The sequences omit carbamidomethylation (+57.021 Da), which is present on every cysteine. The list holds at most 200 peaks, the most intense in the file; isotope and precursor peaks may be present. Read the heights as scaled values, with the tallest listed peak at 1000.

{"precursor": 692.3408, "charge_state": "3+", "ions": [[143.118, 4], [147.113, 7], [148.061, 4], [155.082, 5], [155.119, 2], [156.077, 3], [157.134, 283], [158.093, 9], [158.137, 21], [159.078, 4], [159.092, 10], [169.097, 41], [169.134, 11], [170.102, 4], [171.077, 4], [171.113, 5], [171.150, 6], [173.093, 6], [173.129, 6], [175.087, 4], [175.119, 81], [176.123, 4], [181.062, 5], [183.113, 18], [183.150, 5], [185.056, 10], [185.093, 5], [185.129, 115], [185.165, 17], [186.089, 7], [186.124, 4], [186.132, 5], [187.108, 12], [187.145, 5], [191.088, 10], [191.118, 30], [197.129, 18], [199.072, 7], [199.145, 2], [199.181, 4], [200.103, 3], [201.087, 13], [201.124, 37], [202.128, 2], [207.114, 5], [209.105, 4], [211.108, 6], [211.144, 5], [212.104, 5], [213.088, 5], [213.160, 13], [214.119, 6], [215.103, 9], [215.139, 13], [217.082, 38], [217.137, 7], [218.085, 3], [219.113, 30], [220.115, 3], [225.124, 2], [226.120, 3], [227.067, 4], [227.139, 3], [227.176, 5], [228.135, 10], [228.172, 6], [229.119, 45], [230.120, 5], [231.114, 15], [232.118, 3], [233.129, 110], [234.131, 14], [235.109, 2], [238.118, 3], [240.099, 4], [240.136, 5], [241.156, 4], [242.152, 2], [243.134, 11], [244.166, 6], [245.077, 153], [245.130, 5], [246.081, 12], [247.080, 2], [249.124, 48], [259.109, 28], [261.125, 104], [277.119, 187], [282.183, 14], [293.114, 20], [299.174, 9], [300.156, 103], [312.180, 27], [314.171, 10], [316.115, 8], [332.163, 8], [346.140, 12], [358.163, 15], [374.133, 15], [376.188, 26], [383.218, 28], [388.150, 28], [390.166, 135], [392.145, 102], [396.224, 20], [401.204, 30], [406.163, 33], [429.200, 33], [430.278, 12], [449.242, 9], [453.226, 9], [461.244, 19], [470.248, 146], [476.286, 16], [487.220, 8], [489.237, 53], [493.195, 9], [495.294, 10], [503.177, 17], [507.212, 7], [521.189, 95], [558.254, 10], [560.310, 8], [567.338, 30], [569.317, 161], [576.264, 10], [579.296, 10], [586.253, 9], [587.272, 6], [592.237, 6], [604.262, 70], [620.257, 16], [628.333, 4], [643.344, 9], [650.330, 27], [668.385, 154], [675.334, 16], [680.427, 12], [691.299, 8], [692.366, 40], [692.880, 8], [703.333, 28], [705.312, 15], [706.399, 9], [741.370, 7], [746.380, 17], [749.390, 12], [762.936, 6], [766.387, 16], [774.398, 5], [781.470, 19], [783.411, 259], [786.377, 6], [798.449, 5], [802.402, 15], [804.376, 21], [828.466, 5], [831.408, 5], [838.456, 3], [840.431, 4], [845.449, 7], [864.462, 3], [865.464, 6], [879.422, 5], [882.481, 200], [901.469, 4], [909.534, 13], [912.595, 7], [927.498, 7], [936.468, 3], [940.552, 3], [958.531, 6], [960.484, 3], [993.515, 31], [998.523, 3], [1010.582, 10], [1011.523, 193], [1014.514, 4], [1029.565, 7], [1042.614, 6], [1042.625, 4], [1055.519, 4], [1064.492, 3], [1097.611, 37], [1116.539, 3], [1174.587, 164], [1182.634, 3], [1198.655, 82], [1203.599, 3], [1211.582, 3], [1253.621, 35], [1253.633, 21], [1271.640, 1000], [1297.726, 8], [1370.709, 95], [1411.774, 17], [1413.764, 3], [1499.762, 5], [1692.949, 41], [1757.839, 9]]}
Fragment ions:
y1: 175.119
y2: 312.180
y3: 383.218
y4: 470.248
y5: 569.317
y6: 668.385
y7: 783.411
y8: 882.481
y9: 1011.523
y10: 1174.587
y11: 1271.640
y12: 1370.709
y13: 1499.762
b2: 185.129
b3: 300.156
b4: 429.200
b5: 576.264
b6: 705.312
b7: 804.376
b9: 1064.492
y1-NH3: 158.093
y4-NH3: 453.226
y7-NH3: 766.387
y8-H2O: 864.462
y9-H2O: 993.515
y11-H2O: 1253.633
y13-H2O²⁺: 741.370
y15-H2O: 1757.839
y15-H2O²⁺: 879.422
b5-H2O: 558.254
a2: 157.134
a4: 401.204
internal SA: 159.078
internal VS-H2O: 169.097
internal VP-CO: 169.134
internal VV-CO: 171.150
internal VS: 187.108
internal VP: 197.129
internal VV: 199.145
internal LD-CO: 201.124
internal AH: 209.105
internal VD: 215.103
internal DE-CO: 217.082
internal DE-H2O: 227.067
internal LD: 229.119
internal PY-CO: 233.129
internal DE: 245.077
internal EF-CO: 249.124
internal EF-H2O: 259.109
internal PY: 261.125
internal EF: 277.119
internal YE: 293.114
internal VDV: 314.171
internal LDE: 358.163
internal DEF-H2O: 374.133
internal FEV: 376.188
internal EFE-H2O: 388.150
internal PYE: 390.166
internal DEF: 392.145
internal EFE: 406.163
internal EVPY: 489.237
internal YEVD: 507.212
internal DEFE: 521.189
internal PYEVD: 604.262
internal PYEVDV: 703.333
a2 isotope: 158.137
internal VS-H2O isotope: 170.102
y1 isotope: 176.123
internal LD-CO isotope: 202.128
internal DE-CO isotope: 218.085
internal LD isotope: 230.120
internal PY-CO isotope: 234.131
internal DE isotope: 246.081
Possible peptides:
  ALDEFEVPYEVDVVSAHR (prob. 99%)
Mods: none | Molecular formula: C93H139N23O31 | Monoisotopic mass: 2074.0007 Da | Precursor error: -0.1 ppm | Matched intensity: 80% | Bonds covered: 16 of 17 | From protein: N5-carboxyaminoimidazole ribonucleotide mutase (purE, A0ABY3Z507) | Neutral mass: 2074.001 Da | Order not shown by the fragments: A1-L2

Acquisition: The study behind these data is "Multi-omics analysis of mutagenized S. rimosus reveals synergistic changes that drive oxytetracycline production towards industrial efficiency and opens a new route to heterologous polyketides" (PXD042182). Taxon: Streptomyces rimosus subsp. rimosus. Digestion: trypsin. Instrument | Q Exactive HF. Fragment peaks have been charge-reduced to 1+ wherever their charge could be determined.